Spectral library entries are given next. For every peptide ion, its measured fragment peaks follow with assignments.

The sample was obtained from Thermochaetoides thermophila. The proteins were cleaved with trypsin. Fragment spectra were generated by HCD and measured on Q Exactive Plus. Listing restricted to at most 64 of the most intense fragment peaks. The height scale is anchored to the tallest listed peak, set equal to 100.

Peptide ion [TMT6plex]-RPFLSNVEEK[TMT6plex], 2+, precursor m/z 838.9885
110.071 / 4, 136.075 / 4, 173.149 / 2, 173.467 / 25, 175.118 / 4
175.155 / 2, 185.092 / 2, 209.744 / 3, 230.170 / 44 = cleaved tag, 248.180 / 22
344.248 / 22, 369.243 / 4, 376.274 / 25 = y1, 386.270 / 33 = b1, 505.316 / 13 = y2
605.021 / 4, 605.354 / 3, 605.688 / 2, 634.359 / 8 = y3, 646.353 / 2 = y9^2+
733.427 / 4 = y4, 751.423 / 3, 751.913 / 5, 760.427 / 5, 760.927 / 5
770.419 / 6, 803.413 / 3, 807.448 / 3, 807.953 / 7, 809.468 / 3
816.492 / 3, 817.981 / 6, 818.483 / 8, 821.962 / 2, 823.983 / 3
829.466 / 5 = y5-H2O, 829.983 / 21 = precursor-H2O^2+, 830.477 / 100 = precursor-NH3^2+, 847.468 / 3 = y5, 876.480 / 3
907.025 / 4, 907.529 / 6, 934.500 / 7 = y6, 944.553 / 3 = b6, 979.268 / 2
1015.622 / 3, 1047.590 / 3 = y7, 1069.810 / 2, 1140.242 / 2, 1172.665 / 12 = b8
1273.709 / 5 = a9, 1274.691 / 4, 1291.707 / 57 = y9, 1291.890 / 2, 1301.698 / 8 = b9
1302.705 / 10 = b9 13C, 1319.711 / 15, 1447.806 / 8, 1473.098 / 3, 1501.812 / 9
1504.821 / 6, 1518.844 / 17, 1519.843 / 47, 1522.856 / 36
Confidence: secure, 99%

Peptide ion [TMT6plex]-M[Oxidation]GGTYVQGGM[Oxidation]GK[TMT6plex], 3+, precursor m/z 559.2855
110.071 / 11, 136.075 / 20 = Y immonium, 173.468 / 6, 175.119 / 3, 207.123 / 20
230.169 / 12 = cleaved tag, 235.118 / 11, 248.180 / 8, 258.670 / 4 = y3-CH4SO^2+, 290.669 / 3 = y3^2+
305.180 / 4, 337.206 / 12, 353.707 / 14, 367.228 / 7, 371.207 / 5
376.274 / 14 = y1, 388.229 / 4, 399.233 / 4, 402.715 / 4, 408.238 / 31
418.738 / 3, 422.236 / 41, 433.296 / 25 = y2, 460.759 / 6, 480.312 / 10
489.770 / 9, 503.767 / 8, 505.317 / 11, 516.334 / 4 = y3-CH4SO, 524.672 / 7
528.297 / 3 = b4-CH4SO, 573.354 / 5 = y4-CH4SO, 574.283 / 4 = b4-H2O, 576.354 / 14, 580.329 / 4 = y3
581.361 / 3, 592.294 / 15 = b4, 608.352 / 5, 609.354 / 57, 630.376 / 19 = y5-CH4SO
637.353 / 4 = y4, 644.338 / 5, 663.365 / 3, 672.404 / 10, 673.406 / 100
691.360 / 9 = b5-CH4SO, 694.373 / 15 = y5, 706.408 / 11, 727.364 / 6 = a5, 741.404 / 6
755.358 / 34 = b5, 758.436 / 6 = y6-CH4SO, 759.886 / 5, 760.387 / 7, 762.432 / 4
790.429 / 8 = b6-CH4SO, 805.408 / 4 = y6-NH3, 815.472 / 4, 822.433 / 6 = y6, 836.470 / 14
843.466 / 14, 854.425 / 13 = b6, 918.489 / 3 = b7-CH4SO, 978.534 / 4
Confidence: probable, 90%

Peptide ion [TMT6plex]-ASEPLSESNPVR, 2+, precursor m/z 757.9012
150.852 / 3, 158.092 / 3 = y1-NH3, 169.133 / 6 = internal-PV-CO, 173.462 / 8, 173.471 / 11
175.118 / 28 = y1, 197.128 / 5 = internal-PV, 217.082 / 3 = internal-SE, 230.169 / 37 = cleaved tag, 248.180 / 5
273.211 / 13 = a1, 301.206 / 25 = b1, 354.212 / 28 = y3-NH3, 371.239 / 13 = y3, 388.238 / 14 = b2
463.245 / 4, 468.255 / 11 = y4-NH3, 485.283 / 4 = y4, 489.285 / 22 = a3, 498.246 / 4
516.279 / 3, 517.280 / 59 = b3, 572.313 / 29 = y5, 614.335 / 6 = b4, 621.316 / 3
671.342 / 6, 699.420 / 6 = a5, 701.358 / 4 = y6, 709.401 / 4 = b5-H2O, 714.365 / 6
727.417 / 19 = b5, 736.895 / 5, 740.343 / 3, 741.479 / 3, 742.898 / 9
748.897 / 29 = precursor-H2O^2+, 788.388 / 12 = y7, 796.440 / 5 = b6-H2O, 814.448 / 10 = b6, 844.462 / 4
901.472 / 5 = y8, 915.497 / 4 = a7, 925.479 / 3 = b7-H2O, 943.491 / 25 = b7, 981.503 / 4 = y9-NH3
998.524 / 100 = y9, 1012.518 / 6 = b8-H2O, 1030.522 / 13 = b8, 1047.546 / 3, 1109.548 / 3 = y10-H2O
1116.567 / 8 = a9, 1126.550 / 8 = b9-H2O, 1127.562 / 17 = y10, 1142.578 / 4, 1144.565 / 46 = b9
1214.596 / 40 = y11, 1241.625 / 3 = b10, 1285.635 / 22, 1313.689 / 4, 1339.644 / 7
1340.670 / 18, 1342.662 / 6, 1356.668 / 21, 1357.671 / 79
Confidence: secure, 99%

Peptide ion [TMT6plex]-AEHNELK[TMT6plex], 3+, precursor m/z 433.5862
110.071 / 61 = H immonium, 173.149 / 3, 173.462 / 4, 173.472 / 5, 175.119 / 4
216.097 / 5 = internal-NE-CO, 226.082 / 3 = internal-NE-H2O, 230.170 / 42 = cleaved tag, 244.092 / 5 = internal-NE, 248.180 / 8
261.155 / 8, 270.160 / 29, 273.211 / 7 = a1, 284.157 / 42 = b3^2+, 292.670 / 4
301.206 / 16 = b1, 327.182 / 5, 332.173 / 4 = b4-H2O^2+, 341.178 / 37 = b4^2+, 350.145 / 4
372.244 / 5, 375.273 / 4, 376.274 / 91 = y1, 383.189 / 5, 386.259 / 6
391.702 / 8, 397.186 / 13 = b5-NH3^2+, 402.254 / 19 = a2, 405.699 / 21 = b5^2+, 419.239 / 15
421.907 / 3, 427.911 / 7 = precursor-NH3^3+, 429.243 / 4, 430.249 / 100 = b2, 430.724 / 6
439.731 / 12, 464.323 / 9, 473.327 / 9, 475.342 / 3, 489.358 / 56 = y2
499.843 / 4, 518.308 / 7, 525.999 / 7, 535.360 / 3, 539.312 / 16 = a3
546.309 / 3, 567.307 / 40 = b3, 570.875 / 7, 571.377 / 22, 572.881 / 26
584.336 / 4, 600.389 / 11 = y3-H2O, 618.401 / 27 = y3, 628.385 / 5, 655.364 / 6
681.347 / 4 = b4, 709.936 / 3, 715.417 / 7 = y4-NH3, 732.443 / 13 = y4, 743.415 / 3
770.393 / 5, 984.623 / 4, 988.639 / 4, 990.636 / 4
Confidence: secure, 99%

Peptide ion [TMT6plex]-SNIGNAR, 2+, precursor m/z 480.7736
110.071 / 1, 112.087 / 4 = R-NH3 immonium, 114.066 / 2, 115.086 / 2, 116.070 / 2
158.092 / 11 = y1-NH3, 172.071 / 2 = internal-GN, 173.149 / 2, 173.465 / 5, 175.118 / 27 = y1
186.087 / 2 = internal-NA, 186.152 / 2, 229.129 / 8 = y2-NH3, 230.170 / 15 = cleaved tag, 243.108 / 1 = internal-GNA
246.155 / 2 = y2, 248.180 / 6, 258.670 / 2, 272.668 / 2, 289.206 / 3 = a1
301.179 / 2, 317.201 / 6 = b1, 326.145 / 3, 343.171 / 5 = y3-NH3, 365.155 / 1
383.166 / 4, 393.718 / 2, 400.193 / 2 = y4-NH3, 403.250 / 3 = a2, 417.220 / 5 = y4
431.244 / 21 = b2, 433.295 / 5, 442.738 / 1, 459.763 / 2, 464.508 / 1
465.769 / 2, 471.768 / 7 = precursor-H2O^2+, 472.262 / 9 = precursor-NH3^2+, 513.275 / 1 = y5-NH3, 516.333 / 12 = a3
530.303 / 5 = y5, 544.328 / 14 = b3, 601.349 / 20 = b4, 618.377 / 3, 627.317 / 3 = y6-NH3
644.344 / 6 = y6, 670.372 / 1, 687.398 / 7 = a5, 698.368 / 1 = b5-NH3, 714.385 / 1
715.393 / 33 = b5, 731.378 / 14, 758.436 / 5 = a6, 772.368 / 1, 786.431 / 12 = b6
787.422 / 8, 788.400 / 10, 802.417 / 3, 803.410 / 10, 804.425 / 17
805.425 / 55, 806.423 / 100, 806.570 / 2, 834.417 / 3
Confidence: secure, 99%